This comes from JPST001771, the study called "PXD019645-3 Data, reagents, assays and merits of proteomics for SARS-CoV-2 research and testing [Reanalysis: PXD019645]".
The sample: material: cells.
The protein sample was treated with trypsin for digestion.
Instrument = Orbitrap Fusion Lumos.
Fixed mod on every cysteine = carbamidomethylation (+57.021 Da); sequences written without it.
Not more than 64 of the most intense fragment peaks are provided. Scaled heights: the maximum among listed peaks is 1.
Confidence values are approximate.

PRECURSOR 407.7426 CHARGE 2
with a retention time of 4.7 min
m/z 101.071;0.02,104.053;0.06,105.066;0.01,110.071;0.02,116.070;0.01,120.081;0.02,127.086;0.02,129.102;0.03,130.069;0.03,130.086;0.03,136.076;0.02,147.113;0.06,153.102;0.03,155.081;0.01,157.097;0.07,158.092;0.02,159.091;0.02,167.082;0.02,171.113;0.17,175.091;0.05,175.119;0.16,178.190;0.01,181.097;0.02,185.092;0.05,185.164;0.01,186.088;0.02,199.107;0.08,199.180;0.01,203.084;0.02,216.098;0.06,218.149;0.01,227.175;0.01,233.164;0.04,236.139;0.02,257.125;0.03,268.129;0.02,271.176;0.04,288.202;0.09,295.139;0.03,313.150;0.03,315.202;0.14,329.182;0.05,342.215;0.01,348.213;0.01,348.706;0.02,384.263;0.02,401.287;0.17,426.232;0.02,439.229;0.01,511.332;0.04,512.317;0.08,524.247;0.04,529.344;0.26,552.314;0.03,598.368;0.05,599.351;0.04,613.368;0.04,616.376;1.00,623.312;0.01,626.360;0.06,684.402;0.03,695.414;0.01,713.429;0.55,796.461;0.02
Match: TPSQIIR, probability 99%
Mods: none | Elemental formula: C35H63N11O11 | Calculated monoisotopic mass: 813.4709 Da | Precursor mass error: -0.3 ppm | Share of listed intensity explained: 77%
Ions assigned:
| m/z | ion |
|---|---|
| 175.119 | y1 |
| 288.202 | y2 |
| 401.287 | y3 |
| 529.344 | y4 |
| 616.376 | y5 |
| 713.429 | y6 |
| 199.107 | b2 |
| 158.092 | y1-NH3 |
| 271.176 | y2-NH3 |
| 384.263 | y3-NH3 |
| 511.332 | y4-H2O |
| 512.317 | y4-NH3 |
| 598.368 | y5-H2O |
| 599.351 | y5-NH3 |
| 695.414 | y6-H2O |
| 348.213 | y6-H2O++ |
| 348.706 | y6-NH3++ |
| 181.097 | b2-H2O |
| 268.129 | b3-H2O |
| 171.113 | a2 |
| 157.097 | int. PS-CO |
| 167.082 | int. PS-H2O |
| 185.092 | int. PS |
| 199.180 | int. II-CO |
| 216.098 | int. SQ |
| 227.175 | int. II |
| 295.139 | int. PSQ-H2O |
| 313.150 | int. PSQ |
| 329.182 | int. SQI |
| 426.232 | int. PSQI |
| 101.071 | immonium Q |